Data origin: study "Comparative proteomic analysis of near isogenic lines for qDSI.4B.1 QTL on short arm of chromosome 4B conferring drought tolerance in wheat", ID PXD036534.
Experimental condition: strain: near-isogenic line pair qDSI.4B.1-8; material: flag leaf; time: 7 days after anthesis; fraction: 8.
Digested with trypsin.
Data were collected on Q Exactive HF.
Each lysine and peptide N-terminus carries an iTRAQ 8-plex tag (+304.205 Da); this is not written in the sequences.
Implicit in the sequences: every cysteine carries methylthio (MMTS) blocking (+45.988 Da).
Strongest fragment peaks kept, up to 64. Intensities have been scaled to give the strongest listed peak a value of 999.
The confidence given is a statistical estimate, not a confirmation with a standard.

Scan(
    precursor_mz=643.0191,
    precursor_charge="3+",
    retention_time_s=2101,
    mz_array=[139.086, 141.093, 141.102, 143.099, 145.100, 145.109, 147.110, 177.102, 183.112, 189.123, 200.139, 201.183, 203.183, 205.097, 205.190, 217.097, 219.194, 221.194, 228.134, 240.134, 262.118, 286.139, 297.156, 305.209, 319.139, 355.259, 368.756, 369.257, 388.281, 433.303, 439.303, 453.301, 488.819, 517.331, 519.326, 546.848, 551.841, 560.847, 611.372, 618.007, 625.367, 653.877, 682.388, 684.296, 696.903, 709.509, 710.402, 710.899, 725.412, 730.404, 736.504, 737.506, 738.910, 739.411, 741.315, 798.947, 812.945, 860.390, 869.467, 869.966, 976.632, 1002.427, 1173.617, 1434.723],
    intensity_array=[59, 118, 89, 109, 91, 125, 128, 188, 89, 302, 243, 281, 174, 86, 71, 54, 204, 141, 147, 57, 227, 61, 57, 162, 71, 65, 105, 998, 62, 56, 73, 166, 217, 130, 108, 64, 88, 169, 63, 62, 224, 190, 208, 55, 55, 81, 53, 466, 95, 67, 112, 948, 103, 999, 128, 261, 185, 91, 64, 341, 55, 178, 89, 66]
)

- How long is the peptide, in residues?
  The peptide has 15 residues.

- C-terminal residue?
  Glycine, written G.

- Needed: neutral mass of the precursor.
  By the relation M = (m/z − 1.00728) × 3, M is 1926.035 Da.

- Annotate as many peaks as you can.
  189.123 = y2 +LG; 737.506 = b1 +K; 369.257 = b1 2+; 453.301 = b3 2+ +PA; 976.632 = b4 +A; 488.819 = b4 2+; 517.331 = b5 2+ +G; 560.847 = b6 2+ +S; 625.367 = b7 2+ +E; 653.877 = b8 2+ +G; 682.388 = b9 2+ +G; 710.899 = b10 2+ +G; 739.411 = b11 2+ +G; 812.945 = b12 2+ +F; 869.966 = b13 2+ +N; 286.139 = y3-NH3; 551.841 = b6-H2O 2+; 730.404 = b11-H2O 2+; 709.509 = a1; 177.102 = internal-GF-CO; 200.139 = internal-NL-CO; 205.097 = internal-GF; 228.134 = internal-NL; 240.134 = internal-PAA; 262.118 = internal-FN; 297.156 = internal-PAAG; 319.139 = internal-GFN; 305.209 = cleaved tag

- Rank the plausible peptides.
  KPAAGSEGGGGFNLG
Confidence: 99%

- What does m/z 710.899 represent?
  The identity of the m/z 710.899 peak is b10 2+: the first 10 residues (KPAAGSEGGG), charge 2+.